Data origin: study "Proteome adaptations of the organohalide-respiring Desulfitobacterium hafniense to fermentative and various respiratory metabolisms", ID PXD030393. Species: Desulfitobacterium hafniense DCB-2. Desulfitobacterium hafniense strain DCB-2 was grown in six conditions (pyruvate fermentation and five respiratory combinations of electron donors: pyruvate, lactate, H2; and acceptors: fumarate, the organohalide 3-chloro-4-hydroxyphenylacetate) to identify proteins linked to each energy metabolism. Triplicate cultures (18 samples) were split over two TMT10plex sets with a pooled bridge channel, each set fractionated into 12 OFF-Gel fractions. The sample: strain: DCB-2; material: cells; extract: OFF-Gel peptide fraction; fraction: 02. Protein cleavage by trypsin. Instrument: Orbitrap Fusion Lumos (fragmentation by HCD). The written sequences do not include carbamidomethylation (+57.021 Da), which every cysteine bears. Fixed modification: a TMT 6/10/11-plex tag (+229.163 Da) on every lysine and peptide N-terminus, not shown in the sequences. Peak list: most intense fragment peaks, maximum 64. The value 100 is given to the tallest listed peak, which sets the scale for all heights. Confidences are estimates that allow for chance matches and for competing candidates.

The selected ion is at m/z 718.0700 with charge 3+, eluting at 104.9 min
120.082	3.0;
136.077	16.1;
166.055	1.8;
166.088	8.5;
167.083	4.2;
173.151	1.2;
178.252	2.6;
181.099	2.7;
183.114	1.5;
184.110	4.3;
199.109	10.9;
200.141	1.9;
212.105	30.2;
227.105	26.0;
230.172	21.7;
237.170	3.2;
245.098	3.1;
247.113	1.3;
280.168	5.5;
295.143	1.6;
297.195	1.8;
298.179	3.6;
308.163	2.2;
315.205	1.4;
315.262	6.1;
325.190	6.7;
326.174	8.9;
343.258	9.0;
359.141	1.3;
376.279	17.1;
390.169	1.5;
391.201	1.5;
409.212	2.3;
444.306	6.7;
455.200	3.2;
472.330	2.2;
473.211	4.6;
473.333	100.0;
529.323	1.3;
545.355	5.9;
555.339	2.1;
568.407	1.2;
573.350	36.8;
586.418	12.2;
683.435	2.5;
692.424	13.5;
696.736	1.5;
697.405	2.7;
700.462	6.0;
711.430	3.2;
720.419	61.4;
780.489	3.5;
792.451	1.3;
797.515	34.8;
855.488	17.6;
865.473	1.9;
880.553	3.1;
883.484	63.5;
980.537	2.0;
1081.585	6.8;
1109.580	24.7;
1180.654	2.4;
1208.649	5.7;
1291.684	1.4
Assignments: [(120.082, "immonium F"), (136.077, "immonium Y"), (184.110, "internal PN-CO"), (199.109, "internal PE-CO"), (212.105, "internal PN"), (227.105, "internal PE"), (230.172, "intact tag"), (237.170, "y2++"), (245.098, "internal M(+15.99)P"), (247.113, "internal VM(+15.99)"), (308.163, "internal PEV-H2O"), (315.262, "a1"), (325.190, "internal PNL"), (326.174, "internal PEV"), (343.258, "b1"), (359.141, "internal M(+15.99)PN"), (376.279, "y1"), (390.169, "internal YPE"), (444.306, "b2"), (473.211, "internal PEVM(+15.99)"), (473.333, "y2"), (545.355, "a3"), (555.339, "b3-H2O"), (568.407, "y3-H2O"), (573.350, "b3"), (586.418, "y3"), (683.435, "y4-NH3"), (692.424, "a4"), (696.736, "parent-CH4SO+++"), (700.462, "y4"), (720.419, "b4"), (780.489, "y5-NH3"), (797.515, "y5"), (855.488, "a5"), (865.473, "b5-H2O"), (880.553, "y6-CH4SO"), (883.484, "b5"), (980.537, "b6"), (1081.585, "a7"), (1109.580, "b7"), (1180.654, "a8"), (1208.649, "b8"), (1291.684, "b9-CH4SO")]
Match: ITEFYPEVM(+15.99)PNLPK
Probability correct: 0.99
Lower-ranked matches: none close
PTMs: oxidation on M9
Molecular formula: C95[13C]8H160N18[15N]2O27S
Precursor mass error: +8.8 ppm
Matched intensity: 91%
Cleavages seen: 13 of 13
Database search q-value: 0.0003
Precursor neutral mass: 2151.188 Da
Cleavage: one end was not made by the enzyme
Order not shown by the fragments: none